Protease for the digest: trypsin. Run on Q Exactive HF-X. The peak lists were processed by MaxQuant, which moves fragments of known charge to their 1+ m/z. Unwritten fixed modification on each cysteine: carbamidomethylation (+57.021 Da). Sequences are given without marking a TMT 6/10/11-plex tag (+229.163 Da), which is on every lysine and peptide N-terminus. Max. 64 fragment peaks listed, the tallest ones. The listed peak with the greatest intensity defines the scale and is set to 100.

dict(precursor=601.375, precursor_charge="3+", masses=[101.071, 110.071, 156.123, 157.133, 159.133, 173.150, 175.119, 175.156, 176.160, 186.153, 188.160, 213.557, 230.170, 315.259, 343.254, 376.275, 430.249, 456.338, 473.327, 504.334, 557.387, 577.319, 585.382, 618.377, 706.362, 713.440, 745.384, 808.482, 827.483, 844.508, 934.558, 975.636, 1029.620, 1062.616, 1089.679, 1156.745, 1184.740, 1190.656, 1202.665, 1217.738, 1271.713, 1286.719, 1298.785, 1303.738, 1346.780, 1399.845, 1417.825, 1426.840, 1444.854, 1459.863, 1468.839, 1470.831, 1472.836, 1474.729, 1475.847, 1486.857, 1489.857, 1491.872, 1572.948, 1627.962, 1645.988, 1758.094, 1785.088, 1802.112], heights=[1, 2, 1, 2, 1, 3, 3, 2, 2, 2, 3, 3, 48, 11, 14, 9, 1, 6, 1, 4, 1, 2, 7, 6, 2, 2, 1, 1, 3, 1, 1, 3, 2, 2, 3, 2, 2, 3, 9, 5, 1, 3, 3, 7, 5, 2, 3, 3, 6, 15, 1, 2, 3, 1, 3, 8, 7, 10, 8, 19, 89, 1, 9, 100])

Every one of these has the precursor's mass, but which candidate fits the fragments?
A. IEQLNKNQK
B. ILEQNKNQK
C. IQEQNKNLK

Choose B, ILEQNKNQK.

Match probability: 99%
Assigned peaks:
  101.071 Imm-Q
  230.170 cleaved tag
  315.259 a1
  343.254 b1
  376.275 y1
  456.338 b2
  504.334 y2
  557.387 a3
  585.382 b3
  618.377 y3
  713.440 b4
  827.483 b5
  975.636 y4
  1089.679 y5
  1156.745 a6
  1184.740 b6
  1217.738 y6
  1298.785 b7
  1346.780 y7
  1426.840 b8
  1459.863 y8
  1802.112 parent